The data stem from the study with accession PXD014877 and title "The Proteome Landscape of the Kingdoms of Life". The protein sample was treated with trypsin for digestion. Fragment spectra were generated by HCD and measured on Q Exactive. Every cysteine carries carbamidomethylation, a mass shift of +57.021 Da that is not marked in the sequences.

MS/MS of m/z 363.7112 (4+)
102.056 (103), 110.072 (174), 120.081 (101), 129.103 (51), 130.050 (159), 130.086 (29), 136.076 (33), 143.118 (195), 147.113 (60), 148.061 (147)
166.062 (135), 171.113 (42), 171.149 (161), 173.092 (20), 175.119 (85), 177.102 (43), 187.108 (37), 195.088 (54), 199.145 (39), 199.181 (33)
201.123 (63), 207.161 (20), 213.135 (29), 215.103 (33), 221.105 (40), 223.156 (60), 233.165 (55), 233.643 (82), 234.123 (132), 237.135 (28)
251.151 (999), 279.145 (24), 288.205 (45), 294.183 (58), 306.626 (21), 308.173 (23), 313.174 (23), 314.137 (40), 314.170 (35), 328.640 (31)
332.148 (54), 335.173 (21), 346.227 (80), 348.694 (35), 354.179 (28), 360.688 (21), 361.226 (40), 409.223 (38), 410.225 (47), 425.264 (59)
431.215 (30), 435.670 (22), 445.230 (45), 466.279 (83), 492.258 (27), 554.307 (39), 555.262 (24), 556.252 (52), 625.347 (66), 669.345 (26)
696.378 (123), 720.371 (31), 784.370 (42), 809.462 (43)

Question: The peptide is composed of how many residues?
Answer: 13 residues long.

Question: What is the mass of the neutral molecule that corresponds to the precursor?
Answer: Mass (neutral) 1450.816 Da, computed as (m/z − 1.00728) × 4.

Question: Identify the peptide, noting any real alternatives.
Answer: VVHGHILAAEHLR
Estimated confidence: confident

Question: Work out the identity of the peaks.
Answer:
  110.072 immonium H
  171.149 a2
  696.378 y6
  102.056 immonium E
  175.119 y1
  625.347 y5
  425.264 y3
  288.205 y2
  809.462 y7
  199.145 b2
  554.307 y4
  348.694 y6^2
  213.135 y3^2
  313.174 y5^2

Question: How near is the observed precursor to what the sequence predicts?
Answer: Error 0.0 ppm vs. calculated m/z 363.7112.